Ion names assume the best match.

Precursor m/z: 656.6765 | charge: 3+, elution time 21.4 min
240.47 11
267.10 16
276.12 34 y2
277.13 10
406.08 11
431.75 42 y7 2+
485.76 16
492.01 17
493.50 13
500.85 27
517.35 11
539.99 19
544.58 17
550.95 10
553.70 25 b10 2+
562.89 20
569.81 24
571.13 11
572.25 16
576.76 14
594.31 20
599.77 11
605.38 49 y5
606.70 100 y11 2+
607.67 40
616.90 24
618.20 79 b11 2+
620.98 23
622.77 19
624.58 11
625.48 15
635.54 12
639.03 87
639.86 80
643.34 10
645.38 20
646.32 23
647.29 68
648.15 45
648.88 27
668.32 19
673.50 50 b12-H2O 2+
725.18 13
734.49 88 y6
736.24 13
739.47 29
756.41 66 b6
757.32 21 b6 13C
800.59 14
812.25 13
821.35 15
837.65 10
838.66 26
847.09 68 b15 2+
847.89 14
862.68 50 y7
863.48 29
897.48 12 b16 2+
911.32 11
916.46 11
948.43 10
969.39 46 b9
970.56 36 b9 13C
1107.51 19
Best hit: LQDRQDAAAHKEISETR
Match probability: 0.99
Alternative assignments: n/a
Mass error: +13.0 ppm
Matched intensity: 42%
Bond coverage: 7 of 16
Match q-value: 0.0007
Neutral mass: 1967.008 Da
Order not fixed by the main ion series: L1-D6, I13-E15

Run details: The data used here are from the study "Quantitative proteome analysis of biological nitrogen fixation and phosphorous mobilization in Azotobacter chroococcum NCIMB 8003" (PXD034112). Enzyme used for proteolysis: trypsin. The measurements used Orbitrap Fusion as the mass spectrometer and CID for fragmentation. Fragment masses are of low resolution, good to about 0.5 m/z.